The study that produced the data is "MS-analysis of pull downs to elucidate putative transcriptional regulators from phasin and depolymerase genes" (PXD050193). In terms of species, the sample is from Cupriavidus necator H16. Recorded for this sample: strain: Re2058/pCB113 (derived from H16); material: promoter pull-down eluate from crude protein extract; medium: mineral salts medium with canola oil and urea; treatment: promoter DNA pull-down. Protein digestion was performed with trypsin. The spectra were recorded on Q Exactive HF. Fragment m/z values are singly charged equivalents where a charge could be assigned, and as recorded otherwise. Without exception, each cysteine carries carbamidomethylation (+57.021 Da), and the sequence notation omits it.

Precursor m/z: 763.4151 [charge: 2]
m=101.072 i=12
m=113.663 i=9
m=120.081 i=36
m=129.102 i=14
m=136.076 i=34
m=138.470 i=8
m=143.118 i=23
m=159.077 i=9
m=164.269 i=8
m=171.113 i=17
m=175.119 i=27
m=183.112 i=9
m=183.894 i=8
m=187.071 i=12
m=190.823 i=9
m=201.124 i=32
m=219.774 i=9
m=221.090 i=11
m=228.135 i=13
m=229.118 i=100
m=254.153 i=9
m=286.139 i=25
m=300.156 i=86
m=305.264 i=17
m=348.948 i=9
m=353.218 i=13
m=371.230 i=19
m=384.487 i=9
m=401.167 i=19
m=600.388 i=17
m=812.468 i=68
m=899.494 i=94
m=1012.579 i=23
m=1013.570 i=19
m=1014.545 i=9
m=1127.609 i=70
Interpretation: IDAVDISPDALAVAR
Match confidence: firm
Mods: none; Theoretical neutral mass: 1524.8148 Da; Precursor mass error: +0.6 ppm; Share of listed intensity explained: 69%; Bond coverage: 8 of 14; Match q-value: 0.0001; From protein: Ribosomal protein uL3 glutamine methyltransferase (dam, Q0KA01); Organism: Cupriavidus necator; Measured neutral mass: 1524.816 Da; Residues the ladder does not order: I1-D2, P8-D9, A10-A14
Explained peaks: 175.119: y_1 | 600.388: y_6 | 812.468: y_8 | 899.494: y_9 | 1012.579: y_10 | 1127.609: y_11 | 229.118: b_2 | 300.156: b_3 | 201.124: a_2 | 143.118: int AV-CO | 159.077: int DA-CO | 171.113: int AV | 187.071: int DA | 286.139: int DAV | 401.167: int DAVD